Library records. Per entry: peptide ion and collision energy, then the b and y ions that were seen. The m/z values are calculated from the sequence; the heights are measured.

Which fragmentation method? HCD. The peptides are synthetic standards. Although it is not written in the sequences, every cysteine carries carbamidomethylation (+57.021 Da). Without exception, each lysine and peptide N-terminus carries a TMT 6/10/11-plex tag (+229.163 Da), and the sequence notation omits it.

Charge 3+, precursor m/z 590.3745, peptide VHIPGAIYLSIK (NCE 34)
290.1944 3 b3++
329.2386 3 b1+
338.7208 1 b4++
367.2315 21 b5++
376.2757 48 y1+
402.7501 100 b6++
459.2921 80 b7++
466.2975 23 b2+
489.3598 29 y2+
540.8238 25 b8++
576.3918 100 y3+
579.3816 69 b3+
595.8710 4 y9++
597.3658 3 b9++
640.8818 2 b10++
689.4759 41 y4+
733.4558 3 b5+
804.4929 20 b6+
852.5392 28 y5+
917.5770 14 b7+
965.6233 4 y6+
1080.6404 4 b8+

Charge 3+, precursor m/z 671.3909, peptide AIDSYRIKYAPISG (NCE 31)
163.0713 20 y2+
301.2073 12 b1+
373.2082 19 y4+
414.2914 7 b2+
444.2453 3 y5+
468.2610 6 b6++
529.3184 82 b3+
616.3503 9 b4+
617.3795 78 y9++
698.9111 6 y10++
703.4320 5 b8++
742.4271 100 y11++
784.9637 8 b9++
799.9406 5 y12++
820.4822 19 b10++
856.4827 15 y13++
869.0086 5 b11++
925.5507 19 b12++

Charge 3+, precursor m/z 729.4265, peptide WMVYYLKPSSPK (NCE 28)
376.2757 2 y1+
416.2495 9 b1+
473.3285 10 y2+
547.2900 6 b2+
551.3552 11 y6++
560.3605 2 y3+
607.8973 8 y7++
646.3584 7 b3+
689.4290 6 y8++
721.9172 100 b7++
744.4453 56 y5+
770.4435 2 b8++
770.9606 11 y9++
809.4218 5 b4+
813.9595 3 b9++
820.4948 7 y10++
857.4756 5 b10++
886.0151 11 y11++
972.4851 3 b5+
1085.5691 4 b6+

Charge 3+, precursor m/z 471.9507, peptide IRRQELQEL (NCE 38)
132.1019 79 y1+
328.2319 18 b3++
343.2543 6 b1+
392.2612 21 b4++
456.7825 100 b5++
513.3245 91 b6++
577.3538 82 b7++
641.8751 29 b8++

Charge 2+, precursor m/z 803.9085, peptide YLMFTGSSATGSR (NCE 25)
175.1190 26 y1+
262.1510 2 y2+
319.1725 5 y3+
393.2336 100 b1+
420.2201 8 y4+
491.2572 6 y5+
506.3176 76 b2+
578.2892 6 y6+
637.3581 63 b3+
722.3428 29 y8+
784.4265 35 b4+
823.3904 33 y9+
885.4742 19 b5+
942.4957 6 b6+
970.4589 36 y10+
1101.4994 31 y11+
1187.5968 4 b9+
1214.5834 33 y12+
1288.6445 5 b10+

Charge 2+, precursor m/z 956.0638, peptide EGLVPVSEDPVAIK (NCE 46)
359.2128 35 b1+
376.2757 35 y1+
416.2343 100 b2+
489.3598 15 y2+
529.3184 82 b3+
560.3969 16 y3+
628.3867 27 b4+
659.4653 2 y4+
725.4395 1 b5+
756.5181 10 y5+
824.5079 1 b6+
1155.6095 1 b9+

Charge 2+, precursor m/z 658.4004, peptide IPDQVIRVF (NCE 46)
166.0863 7 y1+
265.1547 9 y2+
343.2543 95 b1+
421.2558 16 y3+
526.3267 5 b7++
534.3398 16 y4+
555.3340 81 b3+
633.4083 12 y5+
683.3926 87 b4+
761.4669 100 y6+
782.4610 29 b5+
876.4938 14 y7+
973.5466 72 y8+

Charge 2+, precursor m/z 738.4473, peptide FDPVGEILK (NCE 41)
376.2757 33 y1+
377.2386 17 b1+
489.3598 22 y2+
492.2656 100 b2+
589.3184 6 b3+
602.4438 14 y3+
688.3867 6 b4+
731.4865 5 y4+
745.4082 5 b5+
788.5079 17 y5+
874.4508 21 b6+
887.5764 5 y6+
984.6291 42 y7+
987.5349 8 b7+
1099.6560 5 y8+
1100.6189 4 b8+

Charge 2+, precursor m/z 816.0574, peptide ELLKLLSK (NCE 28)
359.2128 73 b1+
376.2757 75 y1+
463.3078 99 y2+
471.8231 15 b4++
472.2969 64 b2+
523.8705 27 y5++
528.3651 22 b5++
576.3918 76 y3+
580.4125 27 y6++
584.9071 29 b6++
585.3809 57 b3+
628.4232 12 b7++
636.9546 92 y7++
689.4759 83 y4+
942.6389 100 b4+
1046.7338 51 y5+
1055.7229 75 b5+
1159.8179 38 y6+
1168.8070 64 b6+
1255.8390 31 b7+
1272.9019 45 y7+

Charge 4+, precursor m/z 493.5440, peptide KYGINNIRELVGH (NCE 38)
156.0768 100 y1+
213.0982 32 y2+
294.2177 6 b1++
312.1666 4 y3+
375.7494 4 b2++
404.2601 13 b3++
425.2507 1 y4+
460.8021 10 b4++
473.2942 14 b8+++
516.3083 26 b9+++
517.8236 16 b5++
554.0031 19 b10+++
574.8450 22 b6++
587.0259 12 b11+++
606.0330 27 b12+++
631.3871 5 b7++
710.3944 1 y6+
773.9589 2 b9++
830.5010 7 b10++